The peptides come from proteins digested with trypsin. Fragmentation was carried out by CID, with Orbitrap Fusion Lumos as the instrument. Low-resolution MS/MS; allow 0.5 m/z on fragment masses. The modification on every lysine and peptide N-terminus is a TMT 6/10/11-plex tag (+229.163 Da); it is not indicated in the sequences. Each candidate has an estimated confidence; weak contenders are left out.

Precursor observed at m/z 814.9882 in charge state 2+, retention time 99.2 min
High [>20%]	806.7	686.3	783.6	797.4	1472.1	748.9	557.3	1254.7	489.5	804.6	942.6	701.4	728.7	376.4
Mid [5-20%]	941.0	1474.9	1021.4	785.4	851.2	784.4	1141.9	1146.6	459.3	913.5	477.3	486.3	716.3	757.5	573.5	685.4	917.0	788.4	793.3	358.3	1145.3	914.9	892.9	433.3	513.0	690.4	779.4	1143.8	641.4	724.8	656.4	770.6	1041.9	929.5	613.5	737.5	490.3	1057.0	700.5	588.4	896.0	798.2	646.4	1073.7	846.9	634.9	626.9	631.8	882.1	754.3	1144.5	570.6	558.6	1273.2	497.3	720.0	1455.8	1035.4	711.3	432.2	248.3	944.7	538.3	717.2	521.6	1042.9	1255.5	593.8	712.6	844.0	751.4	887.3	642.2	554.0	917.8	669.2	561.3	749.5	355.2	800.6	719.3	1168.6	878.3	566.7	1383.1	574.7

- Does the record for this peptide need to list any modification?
  None to report.

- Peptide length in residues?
  It has 10 residues.

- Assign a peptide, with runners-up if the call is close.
  QQAQVEQVLK
Estimated confidence: 99%
Other contenders: none found

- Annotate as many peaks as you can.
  {"b(1)": 358.3, "y(1)": 376.4, "b(2)": 486.3, "b(3)": 557.3, "y(3)": 588.4, "b(4)": 685.4, "b(6)": 913.5, "y(6)": 944.7, "y(9)-NH3": 1254.7, "y(9)-NH3 13C": 1255.5}

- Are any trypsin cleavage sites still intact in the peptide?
  No missed cleavages.

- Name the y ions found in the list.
  y1, y3 and y6.

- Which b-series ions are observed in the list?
  b1, b2, b3, b4 and b6.